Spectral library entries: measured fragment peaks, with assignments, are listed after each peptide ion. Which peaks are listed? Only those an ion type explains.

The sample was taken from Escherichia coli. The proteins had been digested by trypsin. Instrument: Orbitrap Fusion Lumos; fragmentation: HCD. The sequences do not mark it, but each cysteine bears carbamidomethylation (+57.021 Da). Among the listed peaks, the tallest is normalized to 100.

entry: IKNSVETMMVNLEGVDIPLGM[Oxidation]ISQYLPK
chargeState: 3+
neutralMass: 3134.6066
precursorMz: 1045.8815
data:
  244.166: 23  # y2
  357.251: 4  # y3
  631.847: 51  # y11++
  688.389: 8  # y12++
  735.406: 7  # y6
  745.377: 4  # b13++
  773.887: 3  # b14++
  823.422: 4  # b15++
  848.490: 4  # y7
  880.935: 30  # b16++
  903.463: 6  # b8
  928.472: 6  # b17-H2O++
  937.477: 26  # b17++
  1002.034: 3  # y18++
  1034.504: 8  # b9
  1052.547: 11  # y9
  1133.573: 10  # b10
  1165.633: 4  # y10
  1198.686: 15  # y11-CH4SO
  1247.618: 5  # b11
  1262.685: 100  # y11
  1360.698: 5  # b12
  1375.768: 5  # y12
  1390.696: 7  # y25++
  1446.736: 8  # b26++
  1489.743: 5  # b13
  1490.796: 12  # y13
  1760.863: 6  # b16
  1873.945: 15  # b17
Match probability: 99%